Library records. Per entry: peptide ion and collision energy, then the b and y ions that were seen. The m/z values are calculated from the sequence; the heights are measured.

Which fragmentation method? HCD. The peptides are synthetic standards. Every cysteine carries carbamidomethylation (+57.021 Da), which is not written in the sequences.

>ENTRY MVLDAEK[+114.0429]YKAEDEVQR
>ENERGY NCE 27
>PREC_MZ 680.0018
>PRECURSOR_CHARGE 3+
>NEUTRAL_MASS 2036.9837
{175.119, 10} <y1>|{231.116, 210} <b2>|{344.200, 20} <b3>|{402.246, 20} <y3>|{459.227, 20} <b4>
{487.749, 10} <y8++>|{531.289, 40} <y4>|{569.280, 20} <y9++>|{646.315, 20} <y5>|{690.349, 70} <y10++>
{754.871, 70} <y11++>|{775.358, 30} <y6>|{790.389, 200} <y12++>|{846.395, 80} <y7>|{847.903, 410} <y13++>
{904.445, 999} <y14++>|{953.979, 140} <y15++>|{974.490, 40} <y8>|{1137.553, 30} <y9>

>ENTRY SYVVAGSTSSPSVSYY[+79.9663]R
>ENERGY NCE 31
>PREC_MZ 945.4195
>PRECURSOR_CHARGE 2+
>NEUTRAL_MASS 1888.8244
{175.119, 150} <y1>|{251.103, 889} <b2>|{350.171, 989} <b3>|{449.239, 250} <b4>|{520.277, 60} <b5>
{577.298, 50} <b6>|{581.212, 70} <y3>|{664.330, 40} <b7>|{668.244, 360} <y4>|{854.344, 130} <y6>
{951.397, 999} <y7>|{1038.429, 460} <y8>|{1125.461, 549} <y9>|{1226.509, 380} <y10>|{1313.541, 300} <y11>
{1370.562, 779} <y12>|{1441.599, 559} <y13>|{1540.668, 170} <y14>

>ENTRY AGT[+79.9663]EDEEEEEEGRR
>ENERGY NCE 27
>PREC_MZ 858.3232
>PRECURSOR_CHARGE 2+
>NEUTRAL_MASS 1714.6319
{175.119, 120} <y1>|{388.242, 160} <y3>|{517.284, 120} <y4>|{554.149, 80} <b5>|{581.752, 969} <y9++>
{639.266, 579} <y10++>|{646.327, 140} <y5>|{703.787, 999} <y11++>|{775.369, 120} <y6>|{794.294, 130} <y12++>
{822.805, 50} <y13++>|{904.412, 100} <y7>|{1033.454, 80} <y8>

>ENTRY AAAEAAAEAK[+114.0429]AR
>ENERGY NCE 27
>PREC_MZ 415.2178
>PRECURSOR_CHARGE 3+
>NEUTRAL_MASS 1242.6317
{143.081, 819} <b2>|{175.119, 100} <y1>|{214.119, 210} <b3>|{244.651, 20} <y3++>|{246.156, 280} <y2>
{280.169, 90} <y4++>|{343.161, 400} <b4>|{344.690, 50} <y5++>|{380.209, 180} <y6++>|{414.198, 270} <b5>
{415.728, 120} <y7++>|{451.246, 180} <y8++>|{485.235, 200} <b6>|{488.294, 480} <y3>|{515.767, 60} <y9++>
{551.286, 100} <y10++>|{556.273, 60} <b7>|{559.331, 999} <y4>|{586.805, 20} <y11++>|{685.315, 20} <b8>
{688.374, 759} <y5>|{759.411, 749} <y6>|{830.448, 420} <y7>|{901.485, 300} <y8>|{1030.528, 20} <y9>

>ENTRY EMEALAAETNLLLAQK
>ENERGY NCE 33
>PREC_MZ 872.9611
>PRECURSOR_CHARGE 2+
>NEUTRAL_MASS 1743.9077
{147.113, 200} <y1>|{261.090, 549} <b2>|{275.171, 220} <y2>|{346.208, 729} <y3>|{390.133, 529} <b3>
{459.293, 809} <y4>|{461.170, 460} <b4>|{572.377, 350} <y5>|{574.254, 200} <b5>|{645.291, 150} <b6>
{716.328, 60} <b7>|{799.504, 170} <y7>|{808.440, 50} <y15++>|{845.371, 20} <b8>|{900.551, 380} <y8>
{1029.594, 460} <y9>|{1100.631, 879} <y10>|{1171.668, 999} <y11>|{1284.752, 250} <y12>|{1355.789, 130} <y13>
{1484.832, 40} <y14>

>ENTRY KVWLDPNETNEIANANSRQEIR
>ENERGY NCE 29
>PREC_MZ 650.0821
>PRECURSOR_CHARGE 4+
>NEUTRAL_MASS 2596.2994
{175.119, 20} <y1>|{228.171, 60} <b2>|{288.203, 20} <y2>|{414.250, 60} <b3>|{487.262, 70} <y8++>
{491.753, 60} <b8++>|{527.334, 110} <b4>|{542.277, 20} <b9++>|{544.284, 250} <y9++>|{545.304, 20} <y4>
{579.802, 999} <y10++>|{636.344, 609} <y11++>|{642.361, 310} <b5>|{652.656, 70} <y17+++>|{663.820, 100} <b11++>
{690.998, 20} <y18+++>|{700.866, 460} <y12++>|{757.887, 769} <y13++>|{808.411, 330} <y14++>|{853.457, 130} <b7>
{872.932, 70} <y15++>|{982.499, 130} <b8>|{1083.547, 60} <b9>|{1326.632, 30} <b11>

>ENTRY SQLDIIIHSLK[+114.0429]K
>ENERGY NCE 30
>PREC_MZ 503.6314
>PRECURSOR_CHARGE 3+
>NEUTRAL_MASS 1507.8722
{147.113, 60} <y1>|{216.098, 559} <b2>|{329.182, 30} <b3>|{363.716, 130} <y5++>|{389.251, 70} <y2>
{420.259, 100} <y6++>|{444.209, 20} <b4>|{476.801, 150} <y7++>|{502.335, 50} <y3>|{504.280, 40} <b9++>
{533.343, 200} <y8++>|{589.367, 220} <y4>|{590.856, 440} <y9++>|{647.398, 999} <y10++>|{726.426, 340} <y5>
{839.510, 230} <y6>|{952.594, 90} <y7>|{1065.678, 10} <y8>

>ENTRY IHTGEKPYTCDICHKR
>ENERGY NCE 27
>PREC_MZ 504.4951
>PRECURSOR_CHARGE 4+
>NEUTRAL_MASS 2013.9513
{147.429, 14} <y3+++>|{175.119, 137} <y1>|{251.150, 356} <b2>|{300.655, 41} <y4++>|{303.214, 55} <y2>
{352.198, 41} <b3>|{357.197, 233} <y5++>|{440.273, 55} <y3>|{450.541, 192} <y10+++>|{493.239, 96} <y11+++>
{494.726, 41} <y7++>|{538.262, 41} <b5>|{545.250, 96} <y8++>|{555.261, 96} <y13+++>|{588.943, 999} <y14+++>
{600.303, 82} <y4>|{626.782, 68} <y9++>|{634.630, 110} <y15+++>|{651.793, 68} <b11++>|{666.357, 55} <b6>
{675.308, 342} <y10++>|{713.388, 41} <y5>|{1302.578, 27} <b11>

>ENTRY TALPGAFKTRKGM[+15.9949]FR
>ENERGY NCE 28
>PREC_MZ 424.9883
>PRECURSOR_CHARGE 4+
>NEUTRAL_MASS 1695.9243
{173.092, 120} <b2>|{175.119, 20} <y1>|{438.908, 40} <y11+++>|{456.248, 20} <y7++>|{471.259, 999} <y12+++>
{508.954, 130} <y13+++>|{520.295, 30} <y8++>|{593.829, 30} <y9++>|{629.348, 30} <y10++>|{657.859, 160} <y11++>
{658.356, 110} <b7>|{706.385, 160} <y12++>

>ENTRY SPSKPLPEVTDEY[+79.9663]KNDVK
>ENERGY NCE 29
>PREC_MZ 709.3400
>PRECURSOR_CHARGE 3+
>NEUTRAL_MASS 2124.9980
{147.113, 260} <y1>|{185.092, 200} <b2>|{246.181, 599} <y2>|{272.124, 50} <b3>|{400.219, 170} <b4>
{418.729, 100} <b8++>|{468.263, 110} <b9++>|{488.213, 50} <y7++>|{518.787, 30} <b10++>|{545.726, 90} <y8++>
{596.250, 240} <y9++>|{603.346, 30} <y5>|{610.356, 170} <b6>|{645.784, 170} <y10++>|{758.832, 629} <y12++>
{815.374, 100} <y13++>|{836.451, 250} <b8>|{846.376, 110} <y6>|{863.900, 999} <y14++>|{927.948, 110} <y15++>
{935.520, 140} <b9>|{940.919, 569} <b16++>|{971.464, 240} <y16++>|{975.418, 90} <y7>|{990.454, 100} <b17++>
{1090.445, 170} <y8>|{1151.594, 40} <b11>|{1191.493, 270} <y9>|{1516.657, 30} <y12>

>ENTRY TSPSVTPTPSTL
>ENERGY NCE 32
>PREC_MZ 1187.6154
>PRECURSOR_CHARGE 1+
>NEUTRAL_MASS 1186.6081
{189.087, 40} <b2>|{233.150, 70} <y2>|{286.140, 90} <b3>|{320.182, 40} <y3>|{417.234, 999} <y4>
{472.240, 40} <b5>|{518.282, 90} <y5>|{573.288, 60} <b6>|{615.335, 450} <y6>|{716.383, 220} <y7>
{999.536, 150} <y10>

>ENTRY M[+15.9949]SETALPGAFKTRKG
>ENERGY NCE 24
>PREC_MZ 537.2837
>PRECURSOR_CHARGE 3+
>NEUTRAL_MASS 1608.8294
{235.075, 453} <b2>|{364.117, 232} <b3>|{368.727, 35} <y6++>|{404.245, 12} <y7++>|{432.756, 12} <y8++>
{461.283, 46} <y4>|{465.165, 70} <b4>|{481.283, 779} <y9++>|{536.202, 35} <b5>|{537.825, 453} <y10++>
{573.343, 569} <y11++>|{589.378, 46} <y5>|{623.867, 999} <y12++>|{649.286, 23} <b6>|{688.388, 662} <y13++>
{731.904, 349} <y14++>|{736.446, 35} <y6>|{864.505, 23} <y8>|{961.558, 105} <y9>

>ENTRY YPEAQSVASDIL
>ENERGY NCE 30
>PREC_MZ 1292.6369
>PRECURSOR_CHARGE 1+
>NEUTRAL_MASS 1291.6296
{261.123, 290} <b2>|{390.166, 390} <b3>|{461.203, 500} <b4>|{589.262, 999} <b5>|{676.294, 470} <b6>
{775.362, 599} <b7>|{846.399, 490} <b8>|{1048.458, 969} <b10>|{1161.542, 200} <b11>

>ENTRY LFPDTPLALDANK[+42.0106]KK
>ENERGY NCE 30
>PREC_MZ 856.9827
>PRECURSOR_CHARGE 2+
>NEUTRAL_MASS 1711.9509
{147.113, 20} <y1>|{261.160, 70} <b2>|{275.208, 10} <y2>|{559.356, 10} <y4>|{570.343, 200} <y10++>
{574.287, 10} <b5>|{620.867, 200} <y11++>|{630.393, 80} <y5>|{678.380, 40} <y12++>|{726.906, 999} <y13++>
{745.420, 110} <y6>|{800.441, 100} <y14++>|{858.504, 120} <y7>|{929.541, 160} <y8>|{1042.625, 50} <y9>
{1139.678, 460} <y10>|{1240.726, 60} <y11>|{1355.753, 40} <y12>|{1452.806, 150} <y13>